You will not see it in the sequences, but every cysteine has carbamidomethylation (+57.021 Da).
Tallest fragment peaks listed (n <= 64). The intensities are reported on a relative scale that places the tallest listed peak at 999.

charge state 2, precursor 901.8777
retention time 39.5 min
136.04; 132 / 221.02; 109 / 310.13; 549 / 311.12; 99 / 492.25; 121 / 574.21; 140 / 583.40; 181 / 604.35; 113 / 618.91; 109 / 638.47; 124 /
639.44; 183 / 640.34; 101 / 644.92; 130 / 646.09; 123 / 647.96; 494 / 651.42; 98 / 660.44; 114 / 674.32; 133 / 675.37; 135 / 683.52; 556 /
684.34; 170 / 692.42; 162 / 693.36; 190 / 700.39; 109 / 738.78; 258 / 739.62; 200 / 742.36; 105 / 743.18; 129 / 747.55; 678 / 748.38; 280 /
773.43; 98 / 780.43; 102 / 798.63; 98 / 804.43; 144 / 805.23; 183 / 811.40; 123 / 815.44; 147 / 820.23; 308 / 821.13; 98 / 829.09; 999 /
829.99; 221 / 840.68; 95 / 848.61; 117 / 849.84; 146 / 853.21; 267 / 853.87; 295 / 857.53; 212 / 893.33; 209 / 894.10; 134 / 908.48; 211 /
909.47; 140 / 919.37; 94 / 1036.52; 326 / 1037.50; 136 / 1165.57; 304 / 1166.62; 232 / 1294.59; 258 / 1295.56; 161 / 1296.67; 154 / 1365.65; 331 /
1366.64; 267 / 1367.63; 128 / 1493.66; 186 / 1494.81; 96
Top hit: ERYEDSQQEEAQYGA, near certain
Elemental formula: C74H107N21O32 | Explained intensity: 55% | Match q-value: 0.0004 | From protein: Nuclear mitotic apparatus protein 1 (NUMA1, Q14980) | Protein positions: 815-829 | Organism: Homo sapiens | Termini: one end was not made by the enzyme | Residues the ladder does not order: E1-D5
Fragment assignments:
136.04: Y immonium
310.13: y3+
492.25: y5-NH3+
583.40: b9++
638.47: y6+
647.96: b10++
675.37: b5-H2O+
683.52: b11++
693.36: b5+
747.55: b12++
780.43: b6+
829.09: b13++
857.53: b14++
908.48: b7+
909.47: b7+ iso1
1036.52: b8+
1037.50: b8+ iso1
1165.57: b9+
1166.62: b9+ iso1
1294.59: b10+
1295.56: b10+ iso1
1365.65: b11+
1366.64: b11+ iso1
1493.66: b12+
1494.81: b12+ iso1

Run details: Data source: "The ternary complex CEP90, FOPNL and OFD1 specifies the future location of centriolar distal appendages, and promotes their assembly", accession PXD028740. Sample origin: Homo sapiens. Enzyme used for proteolysis: trypsin. Mass spectrometer Orbitrap Fusion, fragmentation CID. Fragment m/z values are accurate only to about 0.5.